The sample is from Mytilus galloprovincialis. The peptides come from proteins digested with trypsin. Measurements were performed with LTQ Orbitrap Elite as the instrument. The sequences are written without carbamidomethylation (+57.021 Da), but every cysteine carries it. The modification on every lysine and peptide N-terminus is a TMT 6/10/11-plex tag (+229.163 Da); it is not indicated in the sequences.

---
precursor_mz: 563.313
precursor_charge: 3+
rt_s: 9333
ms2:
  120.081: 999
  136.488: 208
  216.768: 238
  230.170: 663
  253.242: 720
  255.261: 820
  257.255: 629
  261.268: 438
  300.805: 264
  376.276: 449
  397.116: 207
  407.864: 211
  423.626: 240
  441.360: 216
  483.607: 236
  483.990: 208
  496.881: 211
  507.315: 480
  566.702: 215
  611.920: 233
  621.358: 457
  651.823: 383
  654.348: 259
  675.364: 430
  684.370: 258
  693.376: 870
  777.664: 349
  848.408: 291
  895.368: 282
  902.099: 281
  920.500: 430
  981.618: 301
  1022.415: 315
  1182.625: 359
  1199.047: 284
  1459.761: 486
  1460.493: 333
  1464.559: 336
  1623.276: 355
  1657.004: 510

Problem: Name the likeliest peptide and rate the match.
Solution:
#1 NTFTLNFNMK, probability 99%

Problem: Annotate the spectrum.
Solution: 120.081 [F immonium], 230.170 [tag ion], 376.276 [y(1)+], 507.315 [y(2)+], 621.358 [y(3)+], 675.364 [b(4)-H2O+], 693.376 [b(4)+], 920.500 [b(6)+]

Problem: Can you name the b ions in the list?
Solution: b4 and b6.

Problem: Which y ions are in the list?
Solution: y1, y2 and y3.

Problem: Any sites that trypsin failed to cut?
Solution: There are none.

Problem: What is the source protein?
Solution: Uncharacterized protein (MGAL_10B030373, A0A8B6DR16), residues 1162 to 1171.